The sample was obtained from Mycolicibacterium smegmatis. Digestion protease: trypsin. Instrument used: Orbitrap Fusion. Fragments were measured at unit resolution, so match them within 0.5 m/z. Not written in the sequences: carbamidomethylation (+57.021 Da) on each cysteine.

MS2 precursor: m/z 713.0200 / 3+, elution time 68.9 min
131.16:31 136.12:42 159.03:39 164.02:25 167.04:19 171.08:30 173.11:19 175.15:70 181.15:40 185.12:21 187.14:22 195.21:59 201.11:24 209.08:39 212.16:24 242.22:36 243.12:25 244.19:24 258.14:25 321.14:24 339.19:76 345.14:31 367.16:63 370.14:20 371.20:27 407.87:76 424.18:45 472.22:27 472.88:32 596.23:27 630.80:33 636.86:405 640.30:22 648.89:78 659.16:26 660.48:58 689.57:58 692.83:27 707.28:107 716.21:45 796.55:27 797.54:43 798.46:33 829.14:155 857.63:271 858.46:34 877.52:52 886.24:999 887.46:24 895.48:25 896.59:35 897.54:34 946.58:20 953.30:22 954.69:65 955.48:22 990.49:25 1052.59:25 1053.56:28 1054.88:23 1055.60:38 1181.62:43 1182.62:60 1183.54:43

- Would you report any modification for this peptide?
  The answer is no.

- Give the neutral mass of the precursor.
  Evaluating 3 × (m/z − 1.00728) gives 2136.038 Da.

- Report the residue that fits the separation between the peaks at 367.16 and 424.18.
  Observed difference: 57.02. Matching residue: glycine (G). Residue mass: 57.02.

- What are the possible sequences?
  ASAHGGPENMIEELRAEVAR - 99%

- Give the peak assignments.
  a2 (131.16), b2 (159.03), y1 (175.15), a4 (339.19), y3 (345.14), b4 (367.16), b5 (424.18), y17³⁺ (636.86), b8 (707.28), y14²⁺ (829.14), y15²⁺ (857.63), y16²⁺ (886.24), b18²⁺ (946.58)

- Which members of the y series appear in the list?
  y1, y3, y14, y15, y16 and y17.

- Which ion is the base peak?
  The ion y16²⁺ gives the peak at m/z 886.24; it corresponds to the last 16 residues (GGPENMIEELRAEVAR), charge 2+.

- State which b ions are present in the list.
  b2, b4, b5, b8 and b18.